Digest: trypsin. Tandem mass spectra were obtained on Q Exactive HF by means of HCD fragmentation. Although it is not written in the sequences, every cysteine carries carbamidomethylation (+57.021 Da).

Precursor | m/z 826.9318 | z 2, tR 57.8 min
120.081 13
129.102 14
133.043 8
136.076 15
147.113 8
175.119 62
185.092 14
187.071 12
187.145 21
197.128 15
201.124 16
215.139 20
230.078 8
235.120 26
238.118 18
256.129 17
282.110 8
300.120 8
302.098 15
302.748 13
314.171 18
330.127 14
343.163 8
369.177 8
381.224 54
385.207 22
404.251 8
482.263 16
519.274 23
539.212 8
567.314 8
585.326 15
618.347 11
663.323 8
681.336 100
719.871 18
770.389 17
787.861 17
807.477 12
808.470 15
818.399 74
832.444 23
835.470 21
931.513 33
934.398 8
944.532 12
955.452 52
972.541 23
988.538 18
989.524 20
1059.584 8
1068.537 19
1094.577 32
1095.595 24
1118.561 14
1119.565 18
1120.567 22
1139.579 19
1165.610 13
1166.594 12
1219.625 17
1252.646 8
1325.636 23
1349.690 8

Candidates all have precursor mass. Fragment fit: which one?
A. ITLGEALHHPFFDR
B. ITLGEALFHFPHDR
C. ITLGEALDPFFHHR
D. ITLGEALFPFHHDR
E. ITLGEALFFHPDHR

Answer A: ITLGEALHHPFFDR.

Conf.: 0.99
Assignments: 120.081 (immonium F), 175.119 (y1), 187.071 (int(GE)), 187.145 (a2), 197.128 (b2-H2O), 215.139 (b2), 235.120 (int(HP)), 314.171 (int(EAL)), 567.314 (b6-H2O), 585.326 (b6), 663.323 (y11(2+)), 681.336 (y5), 719.871 (y12(2+)), 770.389 (y13(2+)), 807.477 (a8), 818.399 (y6), 835.470 (b8), 944.532 (a9), 955.452 (y7), 972.541 (b9), 1068.537 (y8), 1139.579 (y9), 1325.636 (y11)